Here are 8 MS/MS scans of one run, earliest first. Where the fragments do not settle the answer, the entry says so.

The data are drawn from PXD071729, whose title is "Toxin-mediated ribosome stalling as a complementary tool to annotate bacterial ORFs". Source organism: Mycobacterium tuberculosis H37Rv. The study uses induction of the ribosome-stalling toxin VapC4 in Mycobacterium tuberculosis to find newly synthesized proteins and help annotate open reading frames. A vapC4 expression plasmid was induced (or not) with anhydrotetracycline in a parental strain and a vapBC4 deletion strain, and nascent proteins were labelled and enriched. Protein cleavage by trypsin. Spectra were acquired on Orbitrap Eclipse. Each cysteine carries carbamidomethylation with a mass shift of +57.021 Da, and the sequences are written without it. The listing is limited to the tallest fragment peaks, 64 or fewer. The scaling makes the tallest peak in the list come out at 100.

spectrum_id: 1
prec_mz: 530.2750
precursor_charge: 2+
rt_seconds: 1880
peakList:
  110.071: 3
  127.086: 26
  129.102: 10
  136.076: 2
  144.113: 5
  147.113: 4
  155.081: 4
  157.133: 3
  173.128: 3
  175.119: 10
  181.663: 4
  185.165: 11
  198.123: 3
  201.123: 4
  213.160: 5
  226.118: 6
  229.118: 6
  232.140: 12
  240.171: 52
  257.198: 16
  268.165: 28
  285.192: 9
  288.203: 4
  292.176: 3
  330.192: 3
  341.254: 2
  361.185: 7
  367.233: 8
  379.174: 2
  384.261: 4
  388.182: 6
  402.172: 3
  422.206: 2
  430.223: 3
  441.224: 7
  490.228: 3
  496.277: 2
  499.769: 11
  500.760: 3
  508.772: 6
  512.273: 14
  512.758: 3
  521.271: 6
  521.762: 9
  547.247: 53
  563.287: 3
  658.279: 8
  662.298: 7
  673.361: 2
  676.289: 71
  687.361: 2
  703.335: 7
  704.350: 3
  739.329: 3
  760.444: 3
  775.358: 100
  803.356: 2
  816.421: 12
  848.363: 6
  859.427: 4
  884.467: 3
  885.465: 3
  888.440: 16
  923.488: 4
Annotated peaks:
mz,ion
775.358,y7
676.289,y6
547.247,y5
268.165,b2-NH3
257.198,a2
888.440,y8
232.140,y2
185.165,int. LV-CO
175.119,y1
285.192,b2
521.762,precursor-NH3^2
367.233,b3-NH3
658.279,y6-H2O
361.185,y3
229.118,int. VE
521.271,precursor-H2O^2
388.182,y7^2
144.113,a1
213.160,int. LV
201.123,int. VE-CO
384.261,b3
490.228,y4
379.174,y7-H2O^2
496.277,b4-NH3
Top hit: K(carb)LVEGEEGR
Est. probability: 0.85
Close rivals: (carb)-KLVEGEEGR, probability 0.05
These differ only in where the modification sits.
Calculated mass: 1058.5356 Da; Explained intensity: 62%; Bond coverage: 8 of 8

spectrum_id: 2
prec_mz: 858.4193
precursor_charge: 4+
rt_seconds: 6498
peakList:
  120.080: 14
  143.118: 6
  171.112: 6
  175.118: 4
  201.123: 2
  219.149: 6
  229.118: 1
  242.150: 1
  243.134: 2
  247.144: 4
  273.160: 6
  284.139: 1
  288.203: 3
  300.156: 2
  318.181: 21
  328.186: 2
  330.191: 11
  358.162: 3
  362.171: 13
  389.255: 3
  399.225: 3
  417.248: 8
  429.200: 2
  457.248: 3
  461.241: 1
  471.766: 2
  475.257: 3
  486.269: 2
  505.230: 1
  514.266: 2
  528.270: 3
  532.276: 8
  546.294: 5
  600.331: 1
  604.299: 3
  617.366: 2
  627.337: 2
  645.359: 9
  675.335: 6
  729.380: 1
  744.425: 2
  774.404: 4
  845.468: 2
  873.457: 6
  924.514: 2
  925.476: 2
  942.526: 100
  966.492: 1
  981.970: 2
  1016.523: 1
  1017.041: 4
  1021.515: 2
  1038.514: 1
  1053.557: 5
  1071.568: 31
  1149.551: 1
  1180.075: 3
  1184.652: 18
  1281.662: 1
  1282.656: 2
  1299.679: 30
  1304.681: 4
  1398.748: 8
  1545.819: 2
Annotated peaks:
mz,ion
120.080,imm F
873.457,y16^2
175.118,y1
1304.681,y11
1016.523,y19^2
Top hit: FLSQNMMAAEQFTGQPGSTVPVKETIEAFDR via the M+1 peak
Est. probability: 0.35
Close rivals: none of these, probability 0.65

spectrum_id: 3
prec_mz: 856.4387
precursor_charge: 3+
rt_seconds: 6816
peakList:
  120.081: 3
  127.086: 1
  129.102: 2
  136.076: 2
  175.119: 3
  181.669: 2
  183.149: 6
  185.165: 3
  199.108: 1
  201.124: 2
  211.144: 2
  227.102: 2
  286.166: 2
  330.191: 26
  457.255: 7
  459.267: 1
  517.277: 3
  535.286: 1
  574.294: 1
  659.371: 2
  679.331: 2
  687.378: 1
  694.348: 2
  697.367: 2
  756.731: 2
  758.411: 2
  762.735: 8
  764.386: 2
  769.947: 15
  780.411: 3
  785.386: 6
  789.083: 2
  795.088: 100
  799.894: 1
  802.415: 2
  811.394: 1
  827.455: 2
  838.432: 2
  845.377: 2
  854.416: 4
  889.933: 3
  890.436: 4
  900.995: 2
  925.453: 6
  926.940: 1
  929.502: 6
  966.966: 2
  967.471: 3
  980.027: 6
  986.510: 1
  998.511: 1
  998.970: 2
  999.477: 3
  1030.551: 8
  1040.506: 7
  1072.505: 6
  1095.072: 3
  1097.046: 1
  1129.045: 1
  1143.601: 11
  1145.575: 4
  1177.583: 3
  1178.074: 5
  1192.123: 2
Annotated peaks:
mz,ion
1040.506,y18-CH4SO^2
785.386,y20^3
925.453,y16^2
1072.505,y18^2
854.416,y14^2
890.436,y15^2 13C
1145.575,y20-CH4SO^2
185.165,a2
120.081,imm F
999.477,y17^2 13C
967.471,y17-CH4SO^2 13C
175.119,y1
889.933,y15^2
1177.583,y20^2
966.966,y17-CH4SO^2
998.970,y17^2
1097.046,y19-CH4SO^2
1129.045,y19^2
Top hit: VLPIFM(ox)AASQECINAALQDFRR via the M+1 peak
Est. probability: 0.90
Close rivals: none
Calculated mass: 2565.2832 Da; Explained intensity: 20%; Bond coverage: 8 of 21

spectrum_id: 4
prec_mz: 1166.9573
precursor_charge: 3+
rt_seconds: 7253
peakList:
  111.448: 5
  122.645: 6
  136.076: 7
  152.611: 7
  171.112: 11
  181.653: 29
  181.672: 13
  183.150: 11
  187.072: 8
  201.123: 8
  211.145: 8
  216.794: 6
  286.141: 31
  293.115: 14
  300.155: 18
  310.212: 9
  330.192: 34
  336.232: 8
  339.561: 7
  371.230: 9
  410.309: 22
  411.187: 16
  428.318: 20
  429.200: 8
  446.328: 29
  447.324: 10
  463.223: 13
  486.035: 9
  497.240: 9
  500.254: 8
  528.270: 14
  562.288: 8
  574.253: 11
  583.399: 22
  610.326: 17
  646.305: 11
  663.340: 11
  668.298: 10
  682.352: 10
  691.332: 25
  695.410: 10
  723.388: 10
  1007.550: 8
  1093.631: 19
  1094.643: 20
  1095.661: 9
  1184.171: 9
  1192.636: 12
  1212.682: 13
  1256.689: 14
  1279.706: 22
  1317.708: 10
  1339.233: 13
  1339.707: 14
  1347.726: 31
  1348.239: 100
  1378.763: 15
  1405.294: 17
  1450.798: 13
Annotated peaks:
mz,ion
1348.239,y26^2
286.141,b3
691.332,b6
583.399,y5
1279.706,y11
1094.643,y9 13C
1093.631,y9
300.155,int. EGL
1378.763,y12
528.270,b5
1339.707,y26-NH3^2
463.223,int. GLEY
1339.233,y26-H2O^2
1212.682,y23^2
663.340,a6
497.240,int. PSSGPA
310.212,int. PLV
1184.171,y22^2
429.200,int. EGLE
201.123,a2
136.076,imm Y
Top hit: VEGLEYIPSSGPAILASN(deam)HLAVADSFYLPLVVR
Est. probability: 0.45
Close rivals: none of these, probability 0.55

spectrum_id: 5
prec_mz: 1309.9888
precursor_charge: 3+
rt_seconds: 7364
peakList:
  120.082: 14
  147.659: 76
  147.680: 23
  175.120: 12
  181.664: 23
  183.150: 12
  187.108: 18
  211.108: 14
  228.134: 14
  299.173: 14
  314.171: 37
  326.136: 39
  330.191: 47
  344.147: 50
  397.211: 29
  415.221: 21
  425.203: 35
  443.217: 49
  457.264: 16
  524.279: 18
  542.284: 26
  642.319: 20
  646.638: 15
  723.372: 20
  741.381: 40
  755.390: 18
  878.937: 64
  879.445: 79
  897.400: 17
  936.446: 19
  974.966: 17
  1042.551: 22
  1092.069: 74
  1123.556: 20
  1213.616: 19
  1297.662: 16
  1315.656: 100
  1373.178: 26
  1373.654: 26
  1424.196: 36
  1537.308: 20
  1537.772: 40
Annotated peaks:
mz,ion
1315.656,y24^2
879.445,y15^2 13C
1092.069,y19^2
878.937,y15^2
344.147,b3
443.217,b4
741.381,b7
326.136,b3-H2O
314.171,y5^2
425.203,b4-H2O
1373.178,y25^2
542.284,b5
1373.654,y11
1042.551,y18^2
415.221,a4
723.372,b7-H2O
1213.616,y22^2
936.446,y16^2
524.279,b5-H2O
755.390,y6
1297.662,b13
228.134,int. VQ
120.082,imm F
299.173,int. VQA
211.108,b2-H2O
175.120,y1
Top hit: EVDVVQAIGGLTDGFGADVVIDAVGRPETYQQAFYAR via the M+1 peak
Est. probability: 0.90
Close rivals: none
Calculated mass: 3925.9486 Da; Explained intensity: 67%; Bond coverage: 15 of 36

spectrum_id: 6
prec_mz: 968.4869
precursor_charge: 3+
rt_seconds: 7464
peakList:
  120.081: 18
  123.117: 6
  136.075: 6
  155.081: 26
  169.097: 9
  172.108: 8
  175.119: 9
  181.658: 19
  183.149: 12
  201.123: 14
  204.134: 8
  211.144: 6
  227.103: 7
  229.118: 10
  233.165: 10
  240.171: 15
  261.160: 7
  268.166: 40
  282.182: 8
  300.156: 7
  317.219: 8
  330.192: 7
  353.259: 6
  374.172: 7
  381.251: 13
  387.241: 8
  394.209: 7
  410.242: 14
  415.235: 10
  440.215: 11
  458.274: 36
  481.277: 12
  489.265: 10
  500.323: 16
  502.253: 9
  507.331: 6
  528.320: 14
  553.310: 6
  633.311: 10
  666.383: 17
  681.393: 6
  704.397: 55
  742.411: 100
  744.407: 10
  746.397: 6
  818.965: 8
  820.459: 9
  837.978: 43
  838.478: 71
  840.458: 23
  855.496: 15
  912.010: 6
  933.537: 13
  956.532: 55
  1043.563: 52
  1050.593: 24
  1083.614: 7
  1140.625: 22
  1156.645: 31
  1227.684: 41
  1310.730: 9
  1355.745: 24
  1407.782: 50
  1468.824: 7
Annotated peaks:
mz,ion
458.274,y4
1050.593,y10
840.458,y8
120.081,imm F
633.311,b5
175.119,y1
172.108,y3-H2O^2
Top hit: AWIDFAEINNGTFPEFPLPLGDPSVR via the M+1 peak
Est. probability: 0.55
Close rivals: none of these, probability 0.45

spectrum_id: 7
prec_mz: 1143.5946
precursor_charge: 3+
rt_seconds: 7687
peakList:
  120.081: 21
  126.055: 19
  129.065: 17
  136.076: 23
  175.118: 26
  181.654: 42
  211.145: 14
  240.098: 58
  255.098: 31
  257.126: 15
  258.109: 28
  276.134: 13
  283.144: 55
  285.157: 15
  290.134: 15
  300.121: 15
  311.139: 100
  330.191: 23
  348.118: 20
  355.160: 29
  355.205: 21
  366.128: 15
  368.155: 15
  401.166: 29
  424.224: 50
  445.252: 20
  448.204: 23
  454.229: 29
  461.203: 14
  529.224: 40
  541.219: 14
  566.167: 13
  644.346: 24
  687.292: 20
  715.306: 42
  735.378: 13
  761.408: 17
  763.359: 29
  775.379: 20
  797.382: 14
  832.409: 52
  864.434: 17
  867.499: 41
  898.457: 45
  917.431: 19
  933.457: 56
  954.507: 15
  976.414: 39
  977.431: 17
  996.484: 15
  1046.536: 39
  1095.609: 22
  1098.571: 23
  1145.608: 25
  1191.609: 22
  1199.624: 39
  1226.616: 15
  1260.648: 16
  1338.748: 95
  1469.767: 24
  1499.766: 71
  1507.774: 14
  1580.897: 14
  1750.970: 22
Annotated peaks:
mz,ion
1499.766,y15
933.457,y9
832.409,y8
1046.536,y10
355.160,int. PAAD
454.229,int. PAADV
763.359,b7
258.109,int. AAD
175.118,y1
1145.608,y11
644.346,y6
136.076,imm Y
775.379,y7
348.118,b3-H2O
445.252,y4
917.431,b9-H2O
1260.648,y12
257.126,int. AGQ
366.128,b3
285.157,int. ANV
461.203,b4-H2O
Top hit: DYSIANVTAGQAAGLVNAVLPAADVITGMAQQAAR via the M+1 peak
Est. probability: 0.90
Close rivals: none
Calculated mass: 3426.7566 Da; Explained intensity: 33%; Bond coverage: 12 of 34

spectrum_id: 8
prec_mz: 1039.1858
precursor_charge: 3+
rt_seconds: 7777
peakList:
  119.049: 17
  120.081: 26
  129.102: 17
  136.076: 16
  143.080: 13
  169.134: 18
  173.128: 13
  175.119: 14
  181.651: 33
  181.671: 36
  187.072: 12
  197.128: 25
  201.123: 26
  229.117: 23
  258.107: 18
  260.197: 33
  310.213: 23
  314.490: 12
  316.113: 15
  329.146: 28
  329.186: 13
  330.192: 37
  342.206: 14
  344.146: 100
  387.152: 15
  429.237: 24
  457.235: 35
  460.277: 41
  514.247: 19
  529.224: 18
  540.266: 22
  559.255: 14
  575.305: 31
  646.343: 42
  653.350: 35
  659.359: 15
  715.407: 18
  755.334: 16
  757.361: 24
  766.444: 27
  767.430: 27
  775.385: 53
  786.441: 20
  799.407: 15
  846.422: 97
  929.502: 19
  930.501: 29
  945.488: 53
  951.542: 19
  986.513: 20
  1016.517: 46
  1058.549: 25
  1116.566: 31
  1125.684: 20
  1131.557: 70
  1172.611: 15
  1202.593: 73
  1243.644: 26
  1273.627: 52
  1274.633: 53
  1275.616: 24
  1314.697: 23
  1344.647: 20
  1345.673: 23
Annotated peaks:
mz,ion
344.146,b3
846.422,y8
1202.593,y12
1131.557,y11
945.488,y9
775.385,y7
1274.633,y13 13C
1273.627,y13
1016.517,y10
646.343,y6
460.277,y4
457.235,b4
653.350,b6
260.197,y2
575.305,y5
930.501,b8 13C
329.146,int. EAGA
766.444,b7
201.123,a2
197.128,int. PV
1058.549,b9
429.237,a4
229.117,b2
310.213,int. LPV
929.502,b8
169.134,int. PV-CO
715.407,int. PVLYEL
258.107,int. EAG
129.102,y1-H2O
136.076,imm Y
387.152,int. EEAG
316.113,int. EAD
143.080,int. AA
187.072,int. AD
Top hit: LDDLPVLYELAAEEAGAAAADAVAEADAELK via the M+1 peak
Est. probability: 0.99
Close rivals: none
Calculated mass: 3113.5292 Da; Explained intensity: 66%; Bond coverage: 18 of 30